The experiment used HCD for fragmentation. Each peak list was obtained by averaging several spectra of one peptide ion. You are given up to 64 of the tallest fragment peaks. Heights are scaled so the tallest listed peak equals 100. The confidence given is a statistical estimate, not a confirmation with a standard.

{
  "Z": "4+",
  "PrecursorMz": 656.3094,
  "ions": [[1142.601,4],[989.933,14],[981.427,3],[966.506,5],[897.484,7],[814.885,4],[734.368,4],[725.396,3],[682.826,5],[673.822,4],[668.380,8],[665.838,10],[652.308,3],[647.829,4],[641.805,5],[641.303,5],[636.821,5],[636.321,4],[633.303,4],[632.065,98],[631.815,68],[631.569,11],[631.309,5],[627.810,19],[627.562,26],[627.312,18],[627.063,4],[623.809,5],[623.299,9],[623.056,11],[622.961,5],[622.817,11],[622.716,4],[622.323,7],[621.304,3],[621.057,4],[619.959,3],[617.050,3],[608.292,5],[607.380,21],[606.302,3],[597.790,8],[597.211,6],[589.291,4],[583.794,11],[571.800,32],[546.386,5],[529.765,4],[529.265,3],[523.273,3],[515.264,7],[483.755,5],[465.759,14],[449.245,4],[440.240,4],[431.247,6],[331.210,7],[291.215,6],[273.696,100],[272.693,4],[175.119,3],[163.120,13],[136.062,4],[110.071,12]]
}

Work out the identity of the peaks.
  273.696 y3++
  632.065 parent-H3PO4++++ M+1
  631.815 parent-H3PO4++++
  571.800 y9-H3PO4++
  465.759 y7-H3PO4++
  989.933 b16-H3PO4++
  110.071 imm H
  622.817 y10-H3PO4++ M+1
  665.838 y11-H3PO4++
  668.380 b4+
  597.790 b8++
  622.323 y10-H3PO4++
  331.210 y4++
  897.484 b6+
  431.247 y6++
  291.215 y1+
  546.386 y3+
  641.805 b9++ M+1
  682.826 b10-H2O++
  641.303 b9++
  1142.601 y9-H3PO4+
  529.765 b7++ M+1
  449.245 b6++
  734.368 y12-H3PO4++
  440.240 b6-H2O++
  523.273 y8-H3PO4++
  529.265 b7++

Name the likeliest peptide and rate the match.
{"[+144.1021]-RVMHTQC[+57.0215]HSTPDS[+79.9663]AEDVRK[+144.1021]": "98%"}

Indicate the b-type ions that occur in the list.
b4, b6, b7, b8 and b9.

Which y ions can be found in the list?
y1, y3, y4 and y6.

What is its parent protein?
Alpha-2-HS-glycoprotein (Ahsg, P29699), residues 126 to 144.